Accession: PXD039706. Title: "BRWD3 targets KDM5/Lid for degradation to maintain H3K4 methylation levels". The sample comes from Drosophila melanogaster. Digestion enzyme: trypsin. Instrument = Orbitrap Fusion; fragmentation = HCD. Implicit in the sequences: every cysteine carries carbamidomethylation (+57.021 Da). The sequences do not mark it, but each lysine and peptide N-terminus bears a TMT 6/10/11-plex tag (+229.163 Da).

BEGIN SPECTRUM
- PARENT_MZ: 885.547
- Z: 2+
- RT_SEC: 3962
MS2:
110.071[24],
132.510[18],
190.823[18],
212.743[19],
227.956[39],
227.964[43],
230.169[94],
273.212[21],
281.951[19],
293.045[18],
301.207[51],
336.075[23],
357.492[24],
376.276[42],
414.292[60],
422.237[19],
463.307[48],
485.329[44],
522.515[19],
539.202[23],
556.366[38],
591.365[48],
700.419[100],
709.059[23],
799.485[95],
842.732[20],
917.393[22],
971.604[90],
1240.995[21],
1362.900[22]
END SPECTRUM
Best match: AIAASGVPALVQSK
Conf.: very strong
Molecular formula: C74[13C]8H142N18[15N]2O22 | Monoisotopic mass: 1769.0817 Da | Share of listed intensity explained: 64% | Backbone bonds with an ion: 9 of 13 | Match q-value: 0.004 | Specificity: one end was not made by the enzyme
What each peak is: tag ion at 230.17; a_1 at 273.21; b_1 at 301.21; y_1 at 376.28; b_2 at 414.29; y_2 at 463.31; b_3 at 485.33; b_4 at 556.37; y_3 at 591.37; b_6 at 700.42; b_7 at 799.49; y_7 at 971.60